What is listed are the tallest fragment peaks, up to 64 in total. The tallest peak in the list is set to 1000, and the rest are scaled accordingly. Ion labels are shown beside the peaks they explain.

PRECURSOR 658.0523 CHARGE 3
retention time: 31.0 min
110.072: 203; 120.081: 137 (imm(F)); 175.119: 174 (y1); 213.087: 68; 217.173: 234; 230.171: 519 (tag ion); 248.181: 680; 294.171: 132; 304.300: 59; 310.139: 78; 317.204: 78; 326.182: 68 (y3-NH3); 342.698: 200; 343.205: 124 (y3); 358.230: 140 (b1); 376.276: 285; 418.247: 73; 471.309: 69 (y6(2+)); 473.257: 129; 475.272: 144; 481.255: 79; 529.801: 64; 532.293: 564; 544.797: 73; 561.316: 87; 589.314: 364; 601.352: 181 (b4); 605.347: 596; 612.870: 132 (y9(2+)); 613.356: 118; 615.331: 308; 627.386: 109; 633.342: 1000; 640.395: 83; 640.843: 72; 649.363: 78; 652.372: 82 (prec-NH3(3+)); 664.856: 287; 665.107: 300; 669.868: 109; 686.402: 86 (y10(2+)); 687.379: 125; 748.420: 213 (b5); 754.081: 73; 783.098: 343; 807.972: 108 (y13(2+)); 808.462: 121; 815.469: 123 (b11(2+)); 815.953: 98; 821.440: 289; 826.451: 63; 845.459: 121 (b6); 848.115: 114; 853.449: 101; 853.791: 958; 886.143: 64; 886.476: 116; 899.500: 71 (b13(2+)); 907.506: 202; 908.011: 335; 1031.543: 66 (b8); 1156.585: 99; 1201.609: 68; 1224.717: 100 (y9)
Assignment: (tmt)-QSGVFPGEQIK(tmt)PAR [almost certain, 99%]
Modified residues: a TMT 6/10/11-plex tag on the N-terminus and a TMT 6/10/11-plex tag on K11
Elemental formula: C83[13C]8H148N22[15N]2O24
Precursor error: +2.2 ppm
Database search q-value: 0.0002

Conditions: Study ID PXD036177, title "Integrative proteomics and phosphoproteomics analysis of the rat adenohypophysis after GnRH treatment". Sample origin: Rattus norvegicus. Sample conditions: material: adenohypophysis; multiplexed conditions: negative control and GnRH (gonadorelin) treated. Protease: trypsin. Spectra from Q Exactive HF, fragmentation method HCD.